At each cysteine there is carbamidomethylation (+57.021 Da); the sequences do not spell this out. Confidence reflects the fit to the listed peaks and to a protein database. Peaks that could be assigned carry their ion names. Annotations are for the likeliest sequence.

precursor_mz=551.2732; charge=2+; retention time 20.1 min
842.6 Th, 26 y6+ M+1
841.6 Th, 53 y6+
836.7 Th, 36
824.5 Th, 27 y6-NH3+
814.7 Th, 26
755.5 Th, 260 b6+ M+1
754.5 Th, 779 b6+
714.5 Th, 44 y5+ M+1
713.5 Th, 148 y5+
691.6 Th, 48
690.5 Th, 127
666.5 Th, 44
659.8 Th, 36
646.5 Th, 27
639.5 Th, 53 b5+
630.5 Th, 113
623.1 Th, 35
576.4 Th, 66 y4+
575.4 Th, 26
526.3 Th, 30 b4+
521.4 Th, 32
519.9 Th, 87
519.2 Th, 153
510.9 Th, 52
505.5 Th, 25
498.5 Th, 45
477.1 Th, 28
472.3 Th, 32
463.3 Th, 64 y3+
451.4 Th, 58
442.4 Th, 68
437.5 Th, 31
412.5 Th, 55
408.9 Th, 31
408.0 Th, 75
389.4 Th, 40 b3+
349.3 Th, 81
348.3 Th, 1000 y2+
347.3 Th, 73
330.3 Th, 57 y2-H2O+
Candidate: M[+15.9949]LQHIDYR[+10.0083]
Certainty: near certain
Mods: oxidation on M1 and a heavy SILAC label on R8 | Elemental formula: C41[13C]6H74N10[15N]4O14S | Precursor error: +0.6 ppm | Matched intensity: 65% | Measured neutral mass: 1100.532 Da | Residues the ladder does not order: M1-L2, Y7-R8

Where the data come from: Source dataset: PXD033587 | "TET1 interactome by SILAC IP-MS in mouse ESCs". Sample origin: Mus musculus. Peptides were produced with trypsin as the protease. For these measurements the instrument was LTQ Orbitrap Velos and fragmentation was done by CID. Fragment m/z values are accurate only to about 0.5.